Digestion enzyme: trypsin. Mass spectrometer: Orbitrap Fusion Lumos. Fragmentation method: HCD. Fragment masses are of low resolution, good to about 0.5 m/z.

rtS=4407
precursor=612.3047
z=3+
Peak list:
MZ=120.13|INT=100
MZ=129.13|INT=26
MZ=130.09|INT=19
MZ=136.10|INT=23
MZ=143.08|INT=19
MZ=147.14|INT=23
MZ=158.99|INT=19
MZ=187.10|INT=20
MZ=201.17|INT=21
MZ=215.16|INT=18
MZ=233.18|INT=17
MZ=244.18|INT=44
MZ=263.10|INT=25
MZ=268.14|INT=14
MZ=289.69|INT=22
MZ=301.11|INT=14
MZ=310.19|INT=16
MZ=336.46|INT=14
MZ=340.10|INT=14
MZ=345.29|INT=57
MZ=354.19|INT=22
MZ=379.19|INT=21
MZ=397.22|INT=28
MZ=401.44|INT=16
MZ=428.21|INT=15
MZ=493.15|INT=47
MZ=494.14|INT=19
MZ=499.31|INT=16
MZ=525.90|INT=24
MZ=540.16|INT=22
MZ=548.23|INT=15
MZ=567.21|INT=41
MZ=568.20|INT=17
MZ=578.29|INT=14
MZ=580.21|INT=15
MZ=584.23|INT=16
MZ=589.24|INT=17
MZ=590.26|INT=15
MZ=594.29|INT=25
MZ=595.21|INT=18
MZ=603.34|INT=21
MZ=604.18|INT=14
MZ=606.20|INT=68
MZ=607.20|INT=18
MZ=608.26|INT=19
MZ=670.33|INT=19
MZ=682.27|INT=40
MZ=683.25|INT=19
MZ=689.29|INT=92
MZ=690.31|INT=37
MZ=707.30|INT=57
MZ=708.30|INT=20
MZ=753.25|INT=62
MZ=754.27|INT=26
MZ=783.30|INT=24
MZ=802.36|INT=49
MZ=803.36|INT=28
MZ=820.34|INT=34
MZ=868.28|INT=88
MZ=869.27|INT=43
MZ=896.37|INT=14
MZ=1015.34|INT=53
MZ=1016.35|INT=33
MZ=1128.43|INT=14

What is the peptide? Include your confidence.
#1 (ac)-AQHNITLFDADGLSYK (99%)

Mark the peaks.
147.14 (y1), 310.19 (y2), 397.22 (y3), 567.21 (y5), 682.27 (y6), 753.25 (y7), 868.28 (y8), 1015.34 (y9), 1128.43 (y10), 493.15 (b4), 606.20 (b5), 707.30 (b6), 354.19 (b6^2), 820.34 (b7), 499.31 (y9-18^2), 689.29 (b6-18), 802.36 (b7-18), 379.19 (b3 or y3-18), 120.13 (imm(F)), 136.10 (imm(Y)), 494.14 (b4 M+1), 568.20 (y5 M+1), 607.20 (b5 M+1), 683.25 (y6 M+1), 690.31 (b6-18 M+1), 708.30 (b6 M+1), 754.27 (y7 M+1), 869.27 (y8 M+1), 1016.35 (y9 M+1)

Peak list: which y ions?
y1, y2, y3, y5, y6, y7, y8, y9 and y10.

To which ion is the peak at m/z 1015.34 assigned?
m/z 1015.34 is due to y9, that is, the last 9 residues (FDADGLSYK), charge 1+.

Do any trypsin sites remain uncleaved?
No site was missed.